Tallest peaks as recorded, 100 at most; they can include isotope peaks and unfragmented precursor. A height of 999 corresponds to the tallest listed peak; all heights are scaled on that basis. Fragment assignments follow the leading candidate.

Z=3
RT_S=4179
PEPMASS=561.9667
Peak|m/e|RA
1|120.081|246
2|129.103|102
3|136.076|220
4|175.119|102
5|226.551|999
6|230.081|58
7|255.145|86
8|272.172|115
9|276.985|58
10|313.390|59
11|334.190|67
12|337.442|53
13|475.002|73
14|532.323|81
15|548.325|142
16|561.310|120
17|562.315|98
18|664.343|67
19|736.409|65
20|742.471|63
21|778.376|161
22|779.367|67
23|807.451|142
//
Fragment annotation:
120.081  Imm-F
136.076  Imm-Y
175.119  y1
255.145  y2-NH3
272.172  y2
334.190  b3
532.323  b5
548.325  y4
736.409  b7
778.376  y6
807.451  b8
Top candidate: PVHVVFGAVDDYIPR, 0.99
Modified residues: none | Formula: C79H118N20O21 | Monoisotopic mass: 1682.8780 Da | Error: +0.1 ppm | Backbone bonds with an ion: 8 of 14 | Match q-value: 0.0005

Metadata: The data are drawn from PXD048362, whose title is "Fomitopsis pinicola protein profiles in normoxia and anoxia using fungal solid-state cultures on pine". Sample species: Fomitopsis pinicola. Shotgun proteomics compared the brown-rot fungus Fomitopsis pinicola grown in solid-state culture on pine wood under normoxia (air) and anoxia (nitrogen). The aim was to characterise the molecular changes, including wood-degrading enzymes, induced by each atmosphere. Digestion of the proteins employed trypsin. Measured on Orbitrap Exploris 480.